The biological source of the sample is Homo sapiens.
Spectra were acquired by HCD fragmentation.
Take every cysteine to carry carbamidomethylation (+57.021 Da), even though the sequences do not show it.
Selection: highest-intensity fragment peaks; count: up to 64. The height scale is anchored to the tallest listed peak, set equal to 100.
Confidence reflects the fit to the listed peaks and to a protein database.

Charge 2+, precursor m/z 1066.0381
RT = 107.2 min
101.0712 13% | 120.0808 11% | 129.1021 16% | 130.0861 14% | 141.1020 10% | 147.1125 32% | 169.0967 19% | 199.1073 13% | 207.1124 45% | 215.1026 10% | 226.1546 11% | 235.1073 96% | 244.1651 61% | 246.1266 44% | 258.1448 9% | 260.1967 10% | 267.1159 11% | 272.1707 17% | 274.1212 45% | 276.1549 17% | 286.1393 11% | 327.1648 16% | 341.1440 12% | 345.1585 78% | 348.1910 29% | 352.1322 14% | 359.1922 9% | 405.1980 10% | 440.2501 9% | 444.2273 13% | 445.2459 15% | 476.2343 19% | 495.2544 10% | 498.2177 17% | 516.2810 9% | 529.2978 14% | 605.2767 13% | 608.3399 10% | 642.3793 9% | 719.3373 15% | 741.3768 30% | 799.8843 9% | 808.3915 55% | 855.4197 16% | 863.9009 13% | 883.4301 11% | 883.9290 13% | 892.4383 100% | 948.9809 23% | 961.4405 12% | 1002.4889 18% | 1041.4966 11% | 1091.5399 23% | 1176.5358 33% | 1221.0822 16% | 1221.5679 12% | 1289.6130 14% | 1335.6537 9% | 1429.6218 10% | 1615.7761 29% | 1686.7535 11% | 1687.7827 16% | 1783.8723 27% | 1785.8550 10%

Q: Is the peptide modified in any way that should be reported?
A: None.

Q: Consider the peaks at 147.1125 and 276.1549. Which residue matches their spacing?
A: The spacing of 129.0424 matches glutamate (E), whose residue mass is 129.0426.

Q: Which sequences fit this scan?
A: SFLPAPTQLSQDQLEAEEK
Confidence: 90%
Other candidates: none close

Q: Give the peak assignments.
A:
101.07: Imm-Q
120.08: Imm-F
129.10: y1-H2O
130.09: y1-NH3
141.10: int(PA-CO)
147.11: y1
169.10: int(PA)
199.11: int(PT)
207.11: a2
235.11: b2
258.14: y2-H2O
276.15: y2
327.16: int(PTQ)
348.19: b3
405.20: y3
440.25: int(PTQL)
445.25: b4
476.23: y4
495.25: int(PAPTQ)
516.28: b5
605.28: y5
608.34: int(PAPTQL)
799.88: y14-NH3++
808.39: y14++
883.43: y16-H2O++
883.93: y16-NH3++
892.44: y16++
948.98: y17++
961.44: y8
1176.54: y10
1289.61: y11
1615.78: y14
1783.87: y16

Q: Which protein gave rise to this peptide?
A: SNW domain-containing protein 1 (SNW1, Q13573), residues 5 to 23.